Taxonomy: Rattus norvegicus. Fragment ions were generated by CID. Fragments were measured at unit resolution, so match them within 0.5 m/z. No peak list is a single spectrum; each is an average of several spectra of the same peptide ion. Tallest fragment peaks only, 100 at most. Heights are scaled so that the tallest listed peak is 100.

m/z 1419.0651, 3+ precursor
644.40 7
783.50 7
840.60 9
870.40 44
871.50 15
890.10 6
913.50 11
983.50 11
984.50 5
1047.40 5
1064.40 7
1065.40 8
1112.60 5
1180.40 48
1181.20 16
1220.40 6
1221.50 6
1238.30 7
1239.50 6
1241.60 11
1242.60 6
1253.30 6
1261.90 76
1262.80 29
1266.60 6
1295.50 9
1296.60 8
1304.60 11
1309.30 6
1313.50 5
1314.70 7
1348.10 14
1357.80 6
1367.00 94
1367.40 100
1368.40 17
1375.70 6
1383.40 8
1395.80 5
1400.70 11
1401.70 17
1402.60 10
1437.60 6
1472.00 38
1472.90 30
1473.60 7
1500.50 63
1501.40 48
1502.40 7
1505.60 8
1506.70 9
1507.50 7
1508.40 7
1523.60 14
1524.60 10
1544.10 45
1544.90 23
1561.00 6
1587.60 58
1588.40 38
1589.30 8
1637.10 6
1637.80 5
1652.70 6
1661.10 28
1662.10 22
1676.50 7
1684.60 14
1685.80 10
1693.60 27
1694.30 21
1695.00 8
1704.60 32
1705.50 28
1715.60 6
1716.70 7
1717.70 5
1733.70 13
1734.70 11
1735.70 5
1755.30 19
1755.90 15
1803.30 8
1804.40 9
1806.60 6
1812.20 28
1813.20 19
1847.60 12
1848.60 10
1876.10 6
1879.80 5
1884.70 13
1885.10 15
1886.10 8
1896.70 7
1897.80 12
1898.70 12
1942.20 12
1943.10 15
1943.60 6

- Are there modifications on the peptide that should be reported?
  Negative.

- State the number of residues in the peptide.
  A total of 39 residues.

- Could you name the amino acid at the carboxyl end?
  Arginine, symbol R.

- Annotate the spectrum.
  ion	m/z
y6+	644.40
y8+ +PE	870.40
y9+ +L	983.50
y10+ +E	1112.60
y11+ +E	1241.60
y13+ +PV	1437.60
y14++ +K	783.50
y15++ +N	840.60
y16++ +V	890.10
y21++	1180.40
y22++ +Y	1261.90
y24++ +PI	1367.00
y26++ +PL	1472.00
y27++ +G	1500.50
y28++ +S	1544.10
y29++ +S	1587.60
y30++ +F	1661.10
y31++ +S	1704.60
y32++ +T	1755.30
y33++ +N	1812.20
y34++ +A	1847.60
y35++ +T	1897.80
y37+++ +VF	1348.10
b13+	1313.50
b15+ +PL	1523.60
b30++	1637.10
b31++ +L	1693.60
b33++ +PE	1806.60
b35++ +GV	1884.70
b36++ +D	1942.20
b10-NH3+	1065.40
b13-H2O+	1295.50
b15-H2O+	1505.60
b15-NH3+	1506.70
b26-H2O++	1400.70
b31-H2O++	1684.60
b17+ or b32-NH3++	1733.70
y8+ M+1	871.50
y9+ M+1	984.50
y11+ M+1	1242.60
b15-NH3+ M+1	1507.50
b15+ M+1	1524.60

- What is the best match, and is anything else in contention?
  VDVFTANTSFSSGPLPIYPLEQLVNKPVEELPEGVDPTR
Match probability: 0.99

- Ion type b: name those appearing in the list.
  b13, b15, b30, b31, b33, b35 and b36.